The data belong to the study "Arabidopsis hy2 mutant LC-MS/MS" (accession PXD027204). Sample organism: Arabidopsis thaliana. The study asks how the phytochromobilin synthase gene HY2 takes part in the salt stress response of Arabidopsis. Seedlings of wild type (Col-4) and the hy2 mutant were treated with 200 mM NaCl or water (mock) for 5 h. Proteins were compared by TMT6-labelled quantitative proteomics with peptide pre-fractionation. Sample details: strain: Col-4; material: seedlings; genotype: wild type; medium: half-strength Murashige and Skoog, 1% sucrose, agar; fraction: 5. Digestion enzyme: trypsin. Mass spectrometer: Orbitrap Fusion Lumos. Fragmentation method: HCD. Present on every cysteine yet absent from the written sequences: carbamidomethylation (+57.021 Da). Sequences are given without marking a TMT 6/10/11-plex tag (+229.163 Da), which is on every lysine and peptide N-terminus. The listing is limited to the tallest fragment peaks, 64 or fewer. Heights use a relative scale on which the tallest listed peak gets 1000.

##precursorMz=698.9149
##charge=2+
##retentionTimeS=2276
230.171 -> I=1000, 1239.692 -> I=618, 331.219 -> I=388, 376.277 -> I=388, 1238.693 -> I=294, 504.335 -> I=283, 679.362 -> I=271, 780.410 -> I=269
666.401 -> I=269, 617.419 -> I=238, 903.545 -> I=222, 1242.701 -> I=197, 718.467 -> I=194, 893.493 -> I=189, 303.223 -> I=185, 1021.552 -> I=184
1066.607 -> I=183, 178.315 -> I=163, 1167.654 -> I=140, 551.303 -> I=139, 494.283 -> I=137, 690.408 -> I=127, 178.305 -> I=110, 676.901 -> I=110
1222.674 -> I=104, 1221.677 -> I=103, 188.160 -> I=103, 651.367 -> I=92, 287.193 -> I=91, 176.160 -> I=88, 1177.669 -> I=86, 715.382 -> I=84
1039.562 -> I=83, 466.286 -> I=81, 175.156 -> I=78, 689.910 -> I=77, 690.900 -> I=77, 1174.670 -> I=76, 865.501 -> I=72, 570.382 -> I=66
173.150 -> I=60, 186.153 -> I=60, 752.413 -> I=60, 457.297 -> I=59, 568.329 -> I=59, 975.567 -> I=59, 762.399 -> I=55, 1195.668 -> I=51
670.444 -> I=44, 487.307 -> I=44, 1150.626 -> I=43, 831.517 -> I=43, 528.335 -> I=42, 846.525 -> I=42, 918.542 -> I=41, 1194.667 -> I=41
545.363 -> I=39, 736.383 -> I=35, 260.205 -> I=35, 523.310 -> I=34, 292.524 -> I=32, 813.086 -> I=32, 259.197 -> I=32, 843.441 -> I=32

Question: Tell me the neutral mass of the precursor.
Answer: Result 1395.815 Da; calc: (m/z − 1.00728) × 2.

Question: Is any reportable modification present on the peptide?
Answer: None to report.

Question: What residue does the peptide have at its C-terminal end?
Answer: Lysine (K).

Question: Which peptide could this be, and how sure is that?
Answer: TYGQTLQK
Confidence: 0.99

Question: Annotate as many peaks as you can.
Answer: 230.171 whole tag, 331.219 b1+, 376.277 y1+, 504.335 y2+, 679.362 b4+, 780.410 b5+, 617.419 y3+, 903.545 y6+, 718.467 y4+, 893.493 b6+, 303.223 a1+, 1021.552 b7+, 1066.607 y7+, 551.303 b3+, 494.283 b2+, 690.408 prec-H2O++ isotope, 651.367 a4+, 466.286 a2+, 689.910 prec-H2O++, 865.501 a6+, 752.413 a5+, 762.399 b5-H2O+, 487.307 y2-NH3+, 846.525 y5+, 523.310 a3+

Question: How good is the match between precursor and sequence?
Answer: The theoretical m/z is 698.9137, which gives an error of +1.8 ppm.

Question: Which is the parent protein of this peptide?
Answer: Probable ribose-5-phosphate isomerase 4, chloroplastic (RPI4, Q9FI13), residues 289 to 296; the same sequence is also encoded elsewhere (other genes: 1).

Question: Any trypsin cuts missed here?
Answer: No missed sites.